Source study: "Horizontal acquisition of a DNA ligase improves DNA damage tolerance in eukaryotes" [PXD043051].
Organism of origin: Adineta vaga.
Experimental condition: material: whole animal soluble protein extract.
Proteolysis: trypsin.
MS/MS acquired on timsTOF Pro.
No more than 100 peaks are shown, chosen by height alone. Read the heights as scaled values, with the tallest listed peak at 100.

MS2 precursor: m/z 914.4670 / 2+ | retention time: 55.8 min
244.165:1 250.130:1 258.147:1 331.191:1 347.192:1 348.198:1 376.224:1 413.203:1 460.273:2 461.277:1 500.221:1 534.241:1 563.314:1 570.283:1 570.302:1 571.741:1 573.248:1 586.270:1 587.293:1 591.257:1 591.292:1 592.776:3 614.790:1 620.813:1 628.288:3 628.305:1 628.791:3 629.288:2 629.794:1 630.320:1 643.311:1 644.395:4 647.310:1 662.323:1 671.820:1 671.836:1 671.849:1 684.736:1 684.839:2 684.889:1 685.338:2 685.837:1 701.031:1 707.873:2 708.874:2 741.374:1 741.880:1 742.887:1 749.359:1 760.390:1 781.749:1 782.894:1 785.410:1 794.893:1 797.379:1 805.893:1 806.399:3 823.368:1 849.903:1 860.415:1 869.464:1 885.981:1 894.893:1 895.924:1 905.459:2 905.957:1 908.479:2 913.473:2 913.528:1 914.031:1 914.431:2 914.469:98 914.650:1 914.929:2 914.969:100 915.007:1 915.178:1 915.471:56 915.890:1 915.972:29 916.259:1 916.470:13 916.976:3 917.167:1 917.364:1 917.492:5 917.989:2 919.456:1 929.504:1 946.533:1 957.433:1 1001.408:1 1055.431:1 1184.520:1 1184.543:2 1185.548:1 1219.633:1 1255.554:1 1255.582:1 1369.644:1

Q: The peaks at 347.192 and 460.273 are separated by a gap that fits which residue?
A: The difference is 113.081, which corresponds to leucine or isoleucine (L/I), residue mass 113.084.

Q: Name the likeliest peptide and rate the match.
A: AINDRPEC[+57.0215]LDALIEAK
How sure: very strong, 99%

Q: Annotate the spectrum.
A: parent(2+) isotope (914.969) | parent(2+) (914.469) | parent(2+) 2nd isotope (915.471) | parent(2+) 3rd isotope (915.972) | y6 (644.395) | b11(2+) isotope (628.791) | b10(2+) (592.776) | b11(2+) (628.288) | y4 (460.273) | b11(2+) 2nd isotope (629.288) | y12(2+) (707.873) | b10 (1184.543) | parent-H2O(2+) (905.459) | b12(2+) isotope (685.338) | b12(2+) (684.839) | b11 (1255.582) | parent-H2O(2+) isotope (905.957) | b14(2+) (805.893) | b13(2+) isotope (741.880) | b5 (570.302) | y4 isotope (461.277) | b13(2+) (741.374) | y3 (347.192) | b10 isotope (1185.548) | b11(2+) 3rd isotope (629.794) | b14-NH3(2+) (797.379) | y11-H2O(2+) (620.813) | b12(2+) 2nd isotope (685.837)

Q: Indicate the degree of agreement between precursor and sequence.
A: Using the theoretical m/z of 914.4671, one obtains an error of -0.1 ppm.

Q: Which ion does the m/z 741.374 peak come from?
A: mz=741.374; ion=b13(2+); description=the first 13 residues (AINDRPECLDALI), charge 2+